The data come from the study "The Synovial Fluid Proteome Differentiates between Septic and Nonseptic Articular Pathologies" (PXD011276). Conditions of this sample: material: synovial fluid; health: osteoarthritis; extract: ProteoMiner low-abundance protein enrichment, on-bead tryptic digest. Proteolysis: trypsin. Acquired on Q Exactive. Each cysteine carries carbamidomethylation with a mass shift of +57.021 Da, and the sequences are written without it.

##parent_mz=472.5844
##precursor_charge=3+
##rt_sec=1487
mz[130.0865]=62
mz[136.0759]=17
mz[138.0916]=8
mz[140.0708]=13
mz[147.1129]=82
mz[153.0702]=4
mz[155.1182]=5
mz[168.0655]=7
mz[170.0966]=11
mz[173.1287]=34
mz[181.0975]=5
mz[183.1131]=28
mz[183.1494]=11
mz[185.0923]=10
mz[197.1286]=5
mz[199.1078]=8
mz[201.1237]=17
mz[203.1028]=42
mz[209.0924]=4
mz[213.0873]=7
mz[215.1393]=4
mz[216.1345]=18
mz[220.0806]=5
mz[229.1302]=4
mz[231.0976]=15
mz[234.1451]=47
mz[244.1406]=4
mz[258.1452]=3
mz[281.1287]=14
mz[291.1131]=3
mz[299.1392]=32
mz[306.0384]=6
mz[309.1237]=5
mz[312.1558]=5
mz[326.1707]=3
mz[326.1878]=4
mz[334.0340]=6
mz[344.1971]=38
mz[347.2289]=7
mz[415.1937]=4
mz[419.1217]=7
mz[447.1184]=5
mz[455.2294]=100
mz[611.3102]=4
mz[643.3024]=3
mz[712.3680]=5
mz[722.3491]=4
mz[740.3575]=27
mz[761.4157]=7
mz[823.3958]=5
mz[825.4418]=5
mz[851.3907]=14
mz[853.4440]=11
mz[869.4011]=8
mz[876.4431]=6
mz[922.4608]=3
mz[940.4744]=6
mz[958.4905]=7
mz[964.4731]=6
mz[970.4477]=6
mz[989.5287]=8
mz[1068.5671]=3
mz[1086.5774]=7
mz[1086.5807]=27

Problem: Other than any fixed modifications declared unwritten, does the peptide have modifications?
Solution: No modification to report.

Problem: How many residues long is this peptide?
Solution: Length: 12 residues.

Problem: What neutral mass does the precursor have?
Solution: 1414.731 Da; that is (m/z − 1.00728) times 3.

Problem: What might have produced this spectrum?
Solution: VTEPLDREEISK - 0.99

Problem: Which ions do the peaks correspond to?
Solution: 147.11 -> y1, 130.09 -> y1-NH3, 234.15 -> y2, 173.13 -> a2, 183.11 -> b2-H2O, 740.36 -> internal PLDREE, 216.13 -> y2-H2O, 201.12 -> b2, 989.53 -> y8, 1086.58 -> y9, 347.23 -> y3, 761.42 -> y6, 876.44 -> y7, 940.47 -> b8, 312.16 -> b3-H2O, 415.19 -> internal REE, 326.17 -> internal PLD, 1068.57 -> y9-H2O, 922.46 -> b8-H2O

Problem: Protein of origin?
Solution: Cadherin-1 (CDH1, F6Y0D9), residues 217 to 228.

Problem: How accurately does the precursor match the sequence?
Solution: The theoretical value, m/z 472.5841, yields a relative error of +0.7 ppm.

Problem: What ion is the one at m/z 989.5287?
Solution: The identity of the m/z 989.5287 peak is y8: the last 8 residues (LDREEISK), charge 1+.

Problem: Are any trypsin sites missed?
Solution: The enzyme failed to cut after R7, giving a count of 1.